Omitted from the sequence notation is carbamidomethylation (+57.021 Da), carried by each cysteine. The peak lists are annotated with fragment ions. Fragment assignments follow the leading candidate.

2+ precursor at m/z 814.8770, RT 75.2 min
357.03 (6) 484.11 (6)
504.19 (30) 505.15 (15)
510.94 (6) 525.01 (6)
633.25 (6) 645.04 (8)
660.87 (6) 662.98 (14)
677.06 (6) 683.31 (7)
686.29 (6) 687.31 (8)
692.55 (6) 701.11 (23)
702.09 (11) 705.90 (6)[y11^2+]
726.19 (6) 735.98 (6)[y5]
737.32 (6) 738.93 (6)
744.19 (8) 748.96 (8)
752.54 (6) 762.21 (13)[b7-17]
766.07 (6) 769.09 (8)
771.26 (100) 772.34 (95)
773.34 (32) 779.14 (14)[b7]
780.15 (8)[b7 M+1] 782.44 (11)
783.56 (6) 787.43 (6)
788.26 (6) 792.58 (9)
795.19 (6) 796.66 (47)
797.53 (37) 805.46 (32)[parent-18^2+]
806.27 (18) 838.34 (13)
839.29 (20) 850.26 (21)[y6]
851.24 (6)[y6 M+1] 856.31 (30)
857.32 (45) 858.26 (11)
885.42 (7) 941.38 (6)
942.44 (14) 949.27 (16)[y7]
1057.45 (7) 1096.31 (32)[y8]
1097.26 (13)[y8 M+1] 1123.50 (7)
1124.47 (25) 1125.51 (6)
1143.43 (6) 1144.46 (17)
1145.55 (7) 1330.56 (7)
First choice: FANSLFVNNW[Dioxidation]DNR (0.35)
Neutral mass: 1627.739 Da

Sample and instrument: This one is from Escherichia coli. The sample: method: C18 nanoLC, Orbitrap Fusion Lumos, positive mode, DDA CID. The proteins were cleaved with trypsin. MS2 fragmentation method: CID. Fragment m/z values are accurate only to about 0.5.